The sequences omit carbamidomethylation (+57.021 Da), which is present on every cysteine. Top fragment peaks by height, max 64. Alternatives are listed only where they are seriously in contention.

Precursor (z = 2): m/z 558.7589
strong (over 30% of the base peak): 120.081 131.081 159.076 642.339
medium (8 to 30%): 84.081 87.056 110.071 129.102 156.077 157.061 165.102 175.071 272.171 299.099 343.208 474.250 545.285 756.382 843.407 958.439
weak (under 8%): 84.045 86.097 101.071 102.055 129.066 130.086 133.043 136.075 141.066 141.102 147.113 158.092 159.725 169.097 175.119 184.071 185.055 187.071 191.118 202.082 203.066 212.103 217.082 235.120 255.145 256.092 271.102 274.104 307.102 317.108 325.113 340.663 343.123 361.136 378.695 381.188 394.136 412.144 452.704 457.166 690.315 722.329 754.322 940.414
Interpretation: SAN[+0.9840]SNPAMAPR
Probability: 99%
Formula: C44H73N15O17S; Theoretical neutral mass: 1115.5030 Da; Matched intensity: 65%; Neutral mass: 1115.503 Da
Peak annotations: 87.06 is Imm-N; 131.08 is a_2; 141.07 is b_2-H2O; 141.10 is int. PA-CO; 158.09 is y_1-NH3; 159.08 is b_2; 169.10 is int. PA; 175.07 is int. N[+0.9840]S-CO; 175.12 is y_1; 184.07 is int. SN-H2O; 185.06 is int. N[+0.9840]S-H2O; 187.07 is int. AN[+0.9840]; 202.08 is int. SN; 203.07 is int. N[+0.9840]S; 212.10 is int. NP; 255.15 is y_2-NH3; 256.09 is b_3-H2O; 272.17 is y_2; 274.10 is b_3; 299.10 is int. N[+0.9840]SN-H2O; 317.11 is int. N[+0.9840]SN; 343.12 is b_4-H2O; 343.21 is y_3; 361.14 is b_4; 378.70 is y_7++; 457.17 is b_5-H2O; 474.25 is y_4; 545.29 is y_5; 642.34 is y_6; 756.38 is y_7; 843.41 is y_8; 958.44 is y_9

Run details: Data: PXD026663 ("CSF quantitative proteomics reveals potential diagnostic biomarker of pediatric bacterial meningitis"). Sample species: Homo sapiens. The digest was prepared with trypsin. The spectra were recorded on Q Exactive. Processing: isotope clusters collapsed and converted to charge 1; other peaks left as measured.